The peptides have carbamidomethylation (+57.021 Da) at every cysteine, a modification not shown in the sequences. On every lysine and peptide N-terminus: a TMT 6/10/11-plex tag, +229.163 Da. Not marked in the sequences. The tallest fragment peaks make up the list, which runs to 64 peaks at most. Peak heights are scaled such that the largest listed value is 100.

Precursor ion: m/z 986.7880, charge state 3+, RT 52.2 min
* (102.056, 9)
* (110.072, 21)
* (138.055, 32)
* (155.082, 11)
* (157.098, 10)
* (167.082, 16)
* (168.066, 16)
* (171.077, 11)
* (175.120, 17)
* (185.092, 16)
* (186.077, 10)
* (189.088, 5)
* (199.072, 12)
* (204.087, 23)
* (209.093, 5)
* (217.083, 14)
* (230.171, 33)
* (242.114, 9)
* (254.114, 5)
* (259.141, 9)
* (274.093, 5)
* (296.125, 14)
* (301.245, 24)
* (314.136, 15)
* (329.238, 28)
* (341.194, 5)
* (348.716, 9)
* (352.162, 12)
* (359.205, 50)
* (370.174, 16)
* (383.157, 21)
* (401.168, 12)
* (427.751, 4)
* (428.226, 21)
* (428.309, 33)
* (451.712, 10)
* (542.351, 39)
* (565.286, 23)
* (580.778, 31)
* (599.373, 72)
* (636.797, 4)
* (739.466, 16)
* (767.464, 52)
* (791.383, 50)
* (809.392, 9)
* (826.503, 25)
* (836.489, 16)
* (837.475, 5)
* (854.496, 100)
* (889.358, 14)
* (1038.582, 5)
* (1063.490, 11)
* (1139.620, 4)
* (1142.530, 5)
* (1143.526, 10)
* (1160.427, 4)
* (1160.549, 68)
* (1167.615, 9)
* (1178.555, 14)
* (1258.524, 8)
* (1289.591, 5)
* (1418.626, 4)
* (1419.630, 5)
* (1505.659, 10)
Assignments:
854.50	b7
599.37	b4
1160.55	y11-H3PO4
767.46	b6
359.21	y3
791.38	y7-H3PO4
542.35	b3
230.17	intact tag
428.31	b2
580.78	y11-H3PO4++
329.24	b1
826.50	a7
301.25	a1
565.29	y5-H3PO4
110.07	imm. H
428.23	y4-H3PO4
175.12	y1
185.09	int SP
167.08	int SP-H2O
370.17	int PGSQ
739.47	a6
836.49	b7-H2O
314.14	int PSE
889.36	y7
296.13	int PSE-H2O
217.08	int SE
401.17	int SPSE
199.07	int SE-H2O
155.08	int GP
1063.49	y10-H3PO4
171.08	int ST-H2O
157.10	int SP-CO
1505.66	y14-H3PO4
1167.62	b10
242.11	int PGS
102.06	imm. E
1258.52	y11
1419.63	y13-H3PO4 isotope
837.48	b7-NH3
1038.58	b9
189.09	int ST
341.19	y3-H2O
1289.59	y12-H3PO4
1418.63	y13-H3PO4
Candidates:
* VVNGPASPSESTSEEPGSQPEHS(+79.97)PSR, probability 98%
Mods: phosphorylation on S23 | Elemental formula: C116[13C]4H190N34[15N]O50P | Calculated mass: 2957.3243 Da | Error: +6.0 ppm | Intensity explained: 82% | Protein match: Kinase non-catalytic C-lobe domain-containing protein 1 (Kndc1, Q0KK55) | Location: 945-970 | Observed mass: 2957.342 Da

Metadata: Biological source: Mus musculus. Sample details: method: TMT labelled, phosphopeptide enrichment, LC-MS/MS. Proteins were proteolysed with trypsin. Ions fragmented via HCD.